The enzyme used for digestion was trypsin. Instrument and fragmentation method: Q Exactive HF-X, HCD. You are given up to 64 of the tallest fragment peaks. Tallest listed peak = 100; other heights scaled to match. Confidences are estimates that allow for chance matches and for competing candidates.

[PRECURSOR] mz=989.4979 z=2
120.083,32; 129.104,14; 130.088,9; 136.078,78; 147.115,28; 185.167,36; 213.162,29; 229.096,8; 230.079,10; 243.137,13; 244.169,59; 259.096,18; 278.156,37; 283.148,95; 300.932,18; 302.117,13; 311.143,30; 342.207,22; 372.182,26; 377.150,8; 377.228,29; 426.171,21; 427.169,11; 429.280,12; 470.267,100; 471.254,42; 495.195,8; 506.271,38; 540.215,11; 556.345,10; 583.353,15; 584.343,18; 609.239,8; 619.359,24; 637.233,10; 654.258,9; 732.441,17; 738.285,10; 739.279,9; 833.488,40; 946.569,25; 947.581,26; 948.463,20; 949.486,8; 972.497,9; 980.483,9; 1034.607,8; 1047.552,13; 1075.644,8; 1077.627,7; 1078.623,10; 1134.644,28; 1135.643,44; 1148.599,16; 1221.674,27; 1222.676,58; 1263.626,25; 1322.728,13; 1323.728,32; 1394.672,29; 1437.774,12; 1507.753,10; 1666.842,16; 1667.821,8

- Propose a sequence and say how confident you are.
  VIEELMDTVDSYIPEPK
Confidence: 90%

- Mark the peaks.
  y1+ at 147.115, y2+ at 244.169, y4+ at 470.267, y5+ at 583.353, y9+ at 1047.552, y10+ at 1148.599, y11+ at 1263.626, y12+ at 1394.672, y13+ at 1507.753, b2+ at 213.162, b3+ at 342.207, b4+ at 471.254, y1-H2O+ at 129.104, y1-NH3+ at 130.088, a2+ at 185.167, IEE internal at 372.182, imm. Y at 136.078
Likely co-fragmented peptide: YFDNNTSGMITLLEVMK, charge 2, m/z 988.50; its peaks: y2+ at 278.156, b2+ at 311.143, y3+ at 377.228, b3+ at 426.171, y4+ at 506.271, b4+ at 540.215, y5+ at 619.359, b5+ at 654.258, y6+ at 732.441, y7+ at 833.488, y10+ at 1134.644, y11+ at 1221.674, y12+ at 1322.728